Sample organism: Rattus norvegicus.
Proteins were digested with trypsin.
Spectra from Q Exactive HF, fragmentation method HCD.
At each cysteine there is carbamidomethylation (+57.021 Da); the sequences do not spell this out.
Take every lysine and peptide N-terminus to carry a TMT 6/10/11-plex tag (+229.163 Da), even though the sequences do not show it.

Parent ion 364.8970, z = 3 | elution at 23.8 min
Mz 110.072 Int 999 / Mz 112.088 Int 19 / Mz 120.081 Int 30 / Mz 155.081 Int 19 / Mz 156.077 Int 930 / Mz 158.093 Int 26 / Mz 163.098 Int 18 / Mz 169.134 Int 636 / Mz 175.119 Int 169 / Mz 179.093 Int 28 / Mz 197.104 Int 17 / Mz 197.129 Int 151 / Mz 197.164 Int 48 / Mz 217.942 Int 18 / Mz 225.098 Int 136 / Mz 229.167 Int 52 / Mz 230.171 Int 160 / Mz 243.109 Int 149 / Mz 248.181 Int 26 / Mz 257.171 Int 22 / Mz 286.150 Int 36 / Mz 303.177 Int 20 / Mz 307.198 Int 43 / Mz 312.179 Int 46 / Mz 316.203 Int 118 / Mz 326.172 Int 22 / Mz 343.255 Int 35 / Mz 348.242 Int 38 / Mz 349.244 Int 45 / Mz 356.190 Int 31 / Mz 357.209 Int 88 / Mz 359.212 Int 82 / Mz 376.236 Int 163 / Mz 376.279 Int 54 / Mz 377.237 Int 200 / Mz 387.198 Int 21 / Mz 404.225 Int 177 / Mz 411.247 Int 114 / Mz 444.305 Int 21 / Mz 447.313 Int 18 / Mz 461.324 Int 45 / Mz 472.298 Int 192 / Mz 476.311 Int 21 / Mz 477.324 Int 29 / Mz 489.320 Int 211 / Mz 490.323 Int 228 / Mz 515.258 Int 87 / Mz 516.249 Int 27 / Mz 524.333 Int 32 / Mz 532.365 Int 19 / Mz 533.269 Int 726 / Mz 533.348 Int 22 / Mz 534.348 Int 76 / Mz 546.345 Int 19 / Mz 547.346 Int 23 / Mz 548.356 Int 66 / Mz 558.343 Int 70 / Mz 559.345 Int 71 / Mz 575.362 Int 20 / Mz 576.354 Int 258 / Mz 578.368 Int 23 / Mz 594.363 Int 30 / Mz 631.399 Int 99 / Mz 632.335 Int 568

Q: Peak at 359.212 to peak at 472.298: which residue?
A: The gap comes to 113.086. The residue that fits is leucine or isoleucine (L/I), residue mass 113.084.

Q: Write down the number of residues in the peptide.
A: 7 amino acid residues.

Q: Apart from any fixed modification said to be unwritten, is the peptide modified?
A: No.

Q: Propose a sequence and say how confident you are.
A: ELPIVHR
Match probability: 0.90
Alternative assignments: EIPIVHR (prob. 0.05)
I/L variants: identical fragment masses.

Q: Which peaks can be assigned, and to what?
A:
110.07	imm H
112.09	imm R-NH3
158.09	y1-NH3
175.12	y1
230.17	tag ion
312.18	y2
359.21	b1
411.25	y3
444.31	a2
472.30	b2
524.33	y4